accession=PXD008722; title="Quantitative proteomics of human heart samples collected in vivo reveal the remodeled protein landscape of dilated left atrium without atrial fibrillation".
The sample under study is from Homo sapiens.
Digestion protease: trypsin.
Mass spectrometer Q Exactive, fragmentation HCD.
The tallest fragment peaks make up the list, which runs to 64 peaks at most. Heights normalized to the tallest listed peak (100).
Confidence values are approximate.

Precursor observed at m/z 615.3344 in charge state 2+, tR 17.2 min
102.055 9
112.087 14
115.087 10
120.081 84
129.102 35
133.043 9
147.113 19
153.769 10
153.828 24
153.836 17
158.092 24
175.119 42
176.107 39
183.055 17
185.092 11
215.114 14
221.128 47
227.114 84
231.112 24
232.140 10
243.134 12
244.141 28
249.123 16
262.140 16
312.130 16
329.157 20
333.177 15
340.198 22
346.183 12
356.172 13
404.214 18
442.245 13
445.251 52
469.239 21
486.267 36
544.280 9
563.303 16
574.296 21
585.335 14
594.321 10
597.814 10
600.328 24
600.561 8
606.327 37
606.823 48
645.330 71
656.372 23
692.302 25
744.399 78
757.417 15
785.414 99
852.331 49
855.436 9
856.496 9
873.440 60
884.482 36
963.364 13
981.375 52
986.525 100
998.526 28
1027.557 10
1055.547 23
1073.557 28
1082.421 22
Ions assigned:
m/z 175.119: y1
m/z 232.140: y2
m/z 346.183: y3
m/z 445.251: y4
m/z 574.296: y5
m/z 645.330: y6
m/z 744.399: y7
m/z 873.440: y8
m/z 986.525: y9
m/z 244.141: b2
m/z 486.267: b4
m/z 585.335: b5
m/z 656.372: b6
m/z 785.414: b7
m/z 884.482: b8
m/z 998.526: b9
m/z 1055.547: b10
m/z 158.092: y1-NH3
m/z 215.114: y2-NH3
m/z 329.157: y3-NH3
m/z 855.436: y8-H2O
m/z 563.303: y10-NH3++
m/z 227.114: b2-NH3
m/z 340.198: b3-NH3
m/z 469.239: b4-NH3
m/z 757.417: a7
m/z 1027.557: a10
m/z 606.327: parent-H2O++
m/z 606.823: parent-NH3++
m/z 243.134: internal LE
m/z 102.055: E immonium
m/z 112.087: R-NH3 immonium
Proposed sequence: SRLEVAEVNGR
Confidence in the match: 99%
PTMs: none; Chemical formula: C50H88N18O18; Matched intensity: 61%; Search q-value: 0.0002; Source protein: Calcium-binding and coiled-coil domain-containing protein 1 (CALCOCO1, Q9P1Z2); Residues: 383-393; Species: Homo sapiens; Residues the ladder does not order: S1-R2